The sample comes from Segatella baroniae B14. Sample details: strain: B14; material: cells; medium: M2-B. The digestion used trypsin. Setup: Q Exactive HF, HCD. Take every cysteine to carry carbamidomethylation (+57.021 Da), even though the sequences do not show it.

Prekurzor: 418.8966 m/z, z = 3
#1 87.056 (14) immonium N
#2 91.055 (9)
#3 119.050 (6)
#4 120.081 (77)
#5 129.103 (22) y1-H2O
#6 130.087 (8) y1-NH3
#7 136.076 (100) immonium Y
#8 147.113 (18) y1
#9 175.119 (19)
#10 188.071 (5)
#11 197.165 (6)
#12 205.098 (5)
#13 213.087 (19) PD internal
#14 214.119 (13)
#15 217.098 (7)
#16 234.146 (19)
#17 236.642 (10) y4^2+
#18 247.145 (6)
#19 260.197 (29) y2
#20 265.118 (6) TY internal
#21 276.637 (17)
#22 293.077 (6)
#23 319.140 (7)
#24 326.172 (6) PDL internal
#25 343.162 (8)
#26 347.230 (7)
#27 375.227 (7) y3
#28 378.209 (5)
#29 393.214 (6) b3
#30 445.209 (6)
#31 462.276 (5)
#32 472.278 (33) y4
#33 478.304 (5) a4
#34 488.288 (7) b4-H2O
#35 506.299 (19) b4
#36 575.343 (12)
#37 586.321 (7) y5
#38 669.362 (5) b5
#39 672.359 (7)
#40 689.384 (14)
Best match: KTYLYNPDLK (99%)
Theoretical neutral mass: 1253.6656 Da
Precursor mass error: +1.9 ppm
Matched intensity: 55%
Bonds covered: 7 of 9
From protein: Outer membrane protein (PBR_0606, D8DZK0)
Order not fixed by the main ion series: K1-Y3